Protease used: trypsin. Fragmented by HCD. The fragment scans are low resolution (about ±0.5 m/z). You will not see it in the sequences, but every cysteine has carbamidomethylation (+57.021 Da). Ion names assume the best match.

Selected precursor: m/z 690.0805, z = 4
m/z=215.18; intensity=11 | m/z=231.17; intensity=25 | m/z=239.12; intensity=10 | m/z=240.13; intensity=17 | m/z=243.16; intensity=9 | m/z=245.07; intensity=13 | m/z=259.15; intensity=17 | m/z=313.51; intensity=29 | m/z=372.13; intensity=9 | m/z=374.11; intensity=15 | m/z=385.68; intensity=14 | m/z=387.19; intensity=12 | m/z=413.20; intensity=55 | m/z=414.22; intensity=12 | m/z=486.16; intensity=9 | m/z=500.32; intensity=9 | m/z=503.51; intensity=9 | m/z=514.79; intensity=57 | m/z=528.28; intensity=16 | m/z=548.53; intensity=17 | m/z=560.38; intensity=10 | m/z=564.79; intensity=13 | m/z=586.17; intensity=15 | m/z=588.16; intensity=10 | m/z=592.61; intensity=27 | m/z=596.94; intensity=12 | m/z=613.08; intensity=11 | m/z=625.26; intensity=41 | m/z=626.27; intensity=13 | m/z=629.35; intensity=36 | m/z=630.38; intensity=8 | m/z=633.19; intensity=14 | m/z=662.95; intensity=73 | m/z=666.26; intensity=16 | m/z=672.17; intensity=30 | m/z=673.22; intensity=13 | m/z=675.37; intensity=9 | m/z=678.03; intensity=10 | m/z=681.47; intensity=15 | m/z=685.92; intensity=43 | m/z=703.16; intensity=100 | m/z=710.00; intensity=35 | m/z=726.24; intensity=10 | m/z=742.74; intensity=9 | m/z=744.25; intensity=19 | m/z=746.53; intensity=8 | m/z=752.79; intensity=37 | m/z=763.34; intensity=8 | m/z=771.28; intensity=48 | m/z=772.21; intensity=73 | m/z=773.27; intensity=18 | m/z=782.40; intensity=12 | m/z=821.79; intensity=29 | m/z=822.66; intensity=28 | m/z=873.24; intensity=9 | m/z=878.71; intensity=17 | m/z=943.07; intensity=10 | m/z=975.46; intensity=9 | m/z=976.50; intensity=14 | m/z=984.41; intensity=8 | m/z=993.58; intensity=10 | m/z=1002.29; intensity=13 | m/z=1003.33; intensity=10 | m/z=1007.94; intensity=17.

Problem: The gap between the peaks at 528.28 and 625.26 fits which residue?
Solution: A residue mass of 97.05, that of proline (P), matches the observed gap of 96.98.

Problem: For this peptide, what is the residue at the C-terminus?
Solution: Residue: arginine (R).

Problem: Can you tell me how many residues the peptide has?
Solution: Length: 22 residues.

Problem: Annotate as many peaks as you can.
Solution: 413.20 -> y(3), 528.28 -> y(4), 625.26 -> y(5), 772.21 -> y(6), 703.16 -> y(11)²⁺, 771.28 -> y(12)²⁺, 514.79 -> y(12)³⁺, 821.79 -> y(13)²⁺, 943.07 -> y(15)²⁺, 672.17 -> y(16)³⁺, 710.00 -> y(17)³⁺, 752.79 -> y(18)³⁺, 259.15 -> b(2), 374.11 -> b(3), 744.25 -> b(6), 873.24 -> b(7), 993.58 -> b(16)²⁺, 662.95 -> b(16)³⁺, 763.34 -> y(12)-NH3²⁺, 486.16 -> b(4)-NH3, 726.24 -> b(6)-H2O, 231.17 -> a(2), 586.17 -> y(14)³⁺ or b(14)³⁺, 629.35 -> y(10)²⁺ or y(15)³⁺, 878.71 -> y(14)²⁺ or b(14)²⁺, 1002.29 -> y(8) or b(8), 685.92 -> parent-H2O⁴⁺, 414.22 -> y(3)+i, 626.27 -> y(5)+i, 773.27 -> y(6)+i

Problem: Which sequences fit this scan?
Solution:
#1 (pyro)-QFDEKLEELTHFVRDDFPDTHR, probability 0.99

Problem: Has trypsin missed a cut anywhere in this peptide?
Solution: The missed-cleavage count is 2, with no cut after K5 and R14.